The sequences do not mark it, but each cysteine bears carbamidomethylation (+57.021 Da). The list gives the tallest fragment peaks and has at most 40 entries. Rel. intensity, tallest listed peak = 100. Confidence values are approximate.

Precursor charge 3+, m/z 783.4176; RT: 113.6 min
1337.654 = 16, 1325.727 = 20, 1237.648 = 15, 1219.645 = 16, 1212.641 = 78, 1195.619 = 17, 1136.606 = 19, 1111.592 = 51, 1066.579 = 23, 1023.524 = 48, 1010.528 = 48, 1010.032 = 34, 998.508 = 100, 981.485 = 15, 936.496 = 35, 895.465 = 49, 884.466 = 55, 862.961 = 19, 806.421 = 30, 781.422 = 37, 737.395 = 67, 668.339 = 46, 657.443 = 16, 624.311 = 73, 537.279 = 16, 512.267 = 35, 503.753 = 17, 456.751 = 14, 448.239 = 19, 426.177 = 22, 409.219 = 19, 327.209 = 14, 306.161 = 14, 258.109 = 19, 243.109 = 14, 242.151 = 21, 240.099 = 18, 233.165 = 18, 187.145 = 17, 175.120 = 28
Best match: GIREPDLNQLTLNFLSQSFR
ID confidence: confident
Could also be: none
Calculated monoisotopic mass: 2347.2284 Da; Cleavages seen: 13 of 19; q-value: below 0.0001; Protein's organism: Bombyx mori; Precursor neutral mass: 2347.231 Da; Order taken from the database: G1-D6, S18-F19
Marked peaks:
175.120,y1
242.151,int. QL
243.109,int. NQ
409.219,y3
448.239,b8^2
503.753,b9-NH3^2
512.267,b9^2
537.279,y4
624.311,y5
668.339,b6
737.395,y6
781.422,b7
806.421,b14^2
884.466,y7
895.465,b8
981.485,y8-NH3
998.508,y8
1023.524,b9
1111.592,y9
1136.606,b10
1195.619,y10-NH3
1212.641,y10
1219.645,b11-H2O
1237.648,b11
1325.727,y11

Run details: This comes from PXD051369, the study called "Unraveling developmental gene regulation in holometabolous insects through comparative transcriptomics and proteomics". Origin (species): Bombyx mori. Proteins were digested with trypsin. Setup: Orbitrap Exploris 480, HCD.